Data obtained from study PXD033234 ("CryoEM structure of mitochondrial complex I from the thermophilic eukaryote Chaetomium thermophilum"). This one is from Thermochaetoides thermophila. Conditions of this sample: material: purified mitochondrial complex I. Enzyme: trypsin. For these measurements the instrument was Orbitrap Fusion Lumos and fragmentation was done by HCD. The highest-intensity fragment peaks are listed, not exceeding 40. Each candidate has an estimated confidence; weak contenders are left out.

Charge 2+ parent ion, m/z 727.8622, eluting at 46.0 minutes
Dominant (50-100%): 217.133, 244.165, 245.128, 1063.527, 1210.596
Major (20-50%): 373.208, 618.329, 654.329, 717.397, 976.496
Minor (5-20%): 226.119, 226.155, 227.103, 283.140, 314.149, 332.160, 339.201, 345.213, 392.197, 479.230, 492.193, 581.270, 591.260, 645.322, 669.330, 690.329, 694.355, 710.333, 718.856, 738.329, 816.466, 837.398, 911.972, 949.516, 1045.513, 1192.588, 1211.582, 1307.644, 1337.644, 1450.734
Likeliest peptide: FPFSC(+57.02)VVC(+57.02)LTPK
How sure: 99%
Mods: carbamidomethylation on C5 and carbamidomethylation on C8
Chemical formula: C67H103N15O17S2
Calculated mass: 1453.7098 Da
Precursor error: +0.0 ppm
Bond coverage: 9 of 11
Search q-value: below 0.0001
Source protein: UAS domain-containing protein (CTHT_0011650, G0S0Y2)
Precursor neutral mass: 1453.710 Da
Fragment ions: {"244.165": "y2", "345.213": "y3", "618.329": "y5", "717.397": "y6", "816.466": "y7", "976.496": "y8", "1063.527": "y9", "1210.596": "y10", "1307.644": "y11", "654.329": "y11 2+", "245.128": "b2", "392.197": "b3", "479.230": "b4", "738.329": "b6", "837.398": "b7", "226.155": "y2-H2O", "1045.513": "y9-H2O", "1192.588": "y10-H2O", "645.322": "y11-H2O 2+", "217.133": "a2", "710.333": "a6", "718.856": "p-H2O 2+", "314.149": "internal PFS-H2O", "332.160": "internal PFS", "492.193": "internal PFSC(+57.02)", "591.260": "internal PFSC(+57.02)V", "690.329": "internal PFSC(+57.02)VV"}